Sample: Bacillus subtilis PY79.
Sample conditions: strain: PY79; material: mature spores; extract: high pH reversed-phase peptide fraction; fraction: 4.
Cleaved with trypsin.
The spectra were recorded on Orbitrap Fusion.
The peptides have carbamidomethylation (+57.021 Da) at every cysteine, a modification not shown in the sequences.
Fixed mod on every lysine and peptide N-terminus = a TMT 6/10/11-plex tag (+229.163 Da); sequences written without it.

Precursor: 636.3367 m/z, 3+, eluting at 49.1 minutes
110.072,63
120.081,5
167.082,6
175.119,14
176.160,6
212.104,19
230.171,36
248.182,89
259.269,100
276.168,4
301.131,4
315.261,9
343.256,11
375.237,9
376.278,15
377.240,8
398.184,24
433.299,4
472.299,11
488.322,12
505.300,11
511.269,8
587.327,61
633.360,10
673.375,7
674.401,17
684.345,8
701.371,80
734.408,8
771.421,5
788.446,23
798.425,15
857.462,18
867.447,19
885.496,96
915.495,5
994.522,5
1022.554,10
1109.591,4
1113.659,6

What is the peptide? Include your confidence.
IEDNPSHPNWIVTR (prob. 0.99)

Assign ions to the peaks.
110.07 [imm. H], 175.12 [y1], 212.10 [internal NP], 230.17 [cleaved tag], 276.17 [y2], 301.13 [internal NW], 315.26 [a1], 343.26 [b1], 375.24 [y3], 398.18 [internal PNW], 472.30 [b2], 488.32 [y4], 511.27 [internal PNWI], 587.33 [b3], 673.38 [a4], 674.40 [y5], 684.35 [b4-NH3], 701.37 [b4], 771.42 [y6-NH3], 788.45 [y6], 798.43 [b5], 867.45 [b6-H2O], 885.50 [y7], 1022.55 [y8], 1109.59 [y9]

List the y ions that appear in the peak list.
y1, y2, y3, y4, y5, y6, y7, y8 and y9.

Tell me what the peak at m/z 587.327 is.
The peak at m/z 587.327 belongs to b3, i.e. the first 3 residues (IED), charge 1+.

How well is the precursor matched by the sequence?
Taking 636.3373 as the calculated m/z, the error equals -0.9 ppm.